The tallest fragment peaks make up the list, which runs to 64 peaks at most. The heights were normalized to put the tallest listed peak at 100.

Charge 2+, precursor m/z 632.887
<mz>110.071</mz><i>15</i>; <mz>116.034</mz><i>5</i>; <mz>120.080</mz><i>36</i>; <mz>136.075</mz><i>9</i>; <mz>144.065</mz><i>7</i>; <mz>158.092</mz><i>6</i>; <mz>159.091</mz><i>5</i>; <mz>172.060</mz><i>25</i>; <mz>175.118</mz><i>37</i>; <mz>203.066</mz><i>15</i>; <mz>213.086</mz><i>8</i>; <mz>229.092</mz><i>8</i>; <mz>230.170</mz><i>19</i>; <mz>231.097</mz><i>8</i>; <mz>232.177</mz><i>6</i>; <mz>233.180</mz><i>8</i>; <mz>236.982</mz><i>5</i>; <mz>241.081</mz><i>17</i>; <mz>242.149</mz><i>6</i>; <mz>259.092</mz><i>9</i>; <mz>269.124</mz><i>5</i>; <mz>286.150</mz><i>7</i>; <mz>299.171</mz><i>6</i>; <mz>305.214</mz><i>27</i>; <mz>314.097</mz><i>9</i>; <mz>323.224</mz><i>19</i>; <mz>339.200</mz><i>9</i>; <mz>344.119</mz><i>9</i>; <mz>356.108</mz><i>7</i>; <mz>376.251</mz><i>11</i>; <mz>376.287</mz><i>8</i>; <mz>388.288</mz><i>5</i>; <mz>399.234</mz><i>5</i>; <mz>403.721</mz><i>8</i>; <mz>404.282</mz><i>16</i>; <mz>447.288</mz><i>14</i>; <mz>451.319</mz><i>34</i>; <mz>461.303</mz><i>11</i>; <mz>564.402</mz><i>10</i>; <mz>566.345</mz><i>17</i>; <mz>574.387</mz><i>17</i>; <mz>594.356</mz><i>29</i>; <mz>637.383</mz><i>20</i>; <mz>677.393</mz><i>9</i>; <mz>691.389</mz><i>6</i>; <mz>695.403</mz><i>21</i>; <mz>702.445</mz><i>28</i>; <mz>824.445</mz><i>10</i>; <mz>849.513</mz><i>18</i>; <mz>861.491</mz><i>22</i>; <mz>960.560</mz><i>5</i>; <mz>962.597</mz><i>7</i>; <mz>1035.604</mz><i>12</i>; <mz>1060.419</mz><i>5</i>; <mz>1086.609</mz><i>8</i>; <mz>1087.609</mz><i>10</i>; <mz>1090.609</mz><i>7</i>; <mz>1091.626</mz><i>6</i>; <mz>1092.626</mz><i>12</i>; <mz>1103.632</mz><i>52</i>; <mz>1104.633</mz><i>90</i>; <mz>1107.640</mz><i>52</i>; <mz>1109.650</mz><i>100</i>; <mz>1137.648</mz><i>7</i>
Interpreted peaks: 120.080 = imm. F; 158.092 = y1-17; 175.118 = y1; 286.150 = y2-17; 299.171 = internal-GLQ; 305.214 = whole tag; 376.287 = a1; 399.234 = y3-17; 404.282 = b1; 461.303 = b2; 574.387 = b3; 691.389 = y5; 702.445 = b4; 849.513 = b5; 861.491 = y7; 962.597 = b6
Sequence: (+304.21)-VGLQFLQR
Probability: 99%
Alternative assignments: none
PTMs: a TMTpro tag on the N-terminus
Formula: C52[13C]7H98N14[15N]2O14
Cleavages seen: 7 of 7
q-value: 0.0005
Protein: Sterol 26-hydroxylase, mitochondrial (CYP27A1, Q02318)
Residues: 522-529
Taxon: Homo sapiens
Stretches of unproven order: none

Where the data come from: The sample material stems from Homo sapiens. Protease for the digest: trypsin. The peptide ions were fragmented by HCD; the mass spectrometer was Orbitrap Exploris 480.